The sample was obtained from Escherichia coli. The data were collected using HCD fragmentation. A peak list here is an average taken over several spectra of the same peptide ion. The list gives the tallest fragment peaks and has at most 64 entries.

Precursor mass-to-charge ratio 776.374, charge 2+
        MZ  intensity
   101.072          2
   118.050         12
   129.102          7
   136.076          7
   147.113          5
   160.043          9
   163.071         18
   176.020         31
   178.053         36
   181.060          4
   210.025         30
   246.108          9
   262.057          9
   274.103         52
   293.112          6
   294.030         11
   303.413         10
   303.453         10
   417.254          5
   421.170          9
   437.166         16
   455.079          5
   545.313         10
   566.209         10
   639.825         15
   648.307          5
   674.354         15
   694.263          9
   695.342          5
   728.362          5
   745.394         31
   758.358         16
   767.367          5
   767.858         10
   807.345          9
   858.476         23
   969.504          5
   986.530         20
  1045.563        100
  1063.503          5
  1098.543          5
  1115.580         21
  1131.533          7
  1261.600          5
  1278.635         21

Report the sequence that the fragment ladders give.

The neutral mass of the precursor (m/z 776.374, 2+) is 1550.733 Da.

y-ion series, C-terminus onward, starting at 19.018 (water plus a proton):
y1 147.113: +128.095 = K
y3 417.254: +270.141 = a gap that may be N + R (this step gives no order)
y4 545.313: +128.059 = Q
y5 674.354: +129.041 = E
y6 745.394: +71.040 = A
y7 858.476: +113.082 = L/I
y8 986.530: +128.054 = Q
y9 1115.580: +129.050 = E
y10 1278.635: +163.055 = Y
Going from the last y ion to the whole peptide (MH+): 273.11 = a gap that may be S + W (this step gives no order)

From the N-terminus, the b series, with one proton (1.007) as its origin:
b2 274.103: +273.096 = a gap that may be S + W (this step gives no order)
b3 437.166: +163.063 = Y
b4 566.209: +129.043 = E
b5 694.263: +128.054 = Q
b6 807.345: +113.082 = L/I

Putting the steps together: [273.096 Da]YEQLAEQ[270.141 Da]K. This is not a full sequence. L is written for L/I.

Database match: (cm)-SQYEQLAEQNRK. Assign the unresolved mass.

273.096 = (cm)-SQ (calculated 273.096)
270.141 = NR (calculated 270.144)
Peptide mass: 1550.732 Da (calculated).

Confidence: confident
Peak assignments: 101.072 immonium Q; 118.050 a1; 129.102 y1-18; 136.076 immonium Y; 147.113 y1; 246.108 a2; 274.103 b2; 293.112 YE internal; 417.254 y3; 421.170 QYE internal; 437.166 b3; 545.313 y4; 566.209 b4; 639.825 y10^2; 674.354 y5; 694.263 b5; 695.342 y11-17^2; 728.362 y6-17; 745.394 y6; 767.367 precursor-18^2; 767.858 precursor-17^2; 807.345 b6; 858.476 y7; 969.504 y8-17; 986.530 y8; 1098.543 y9-17; 1115.580 y9; 1261.600 y10-17; 1278.635 y10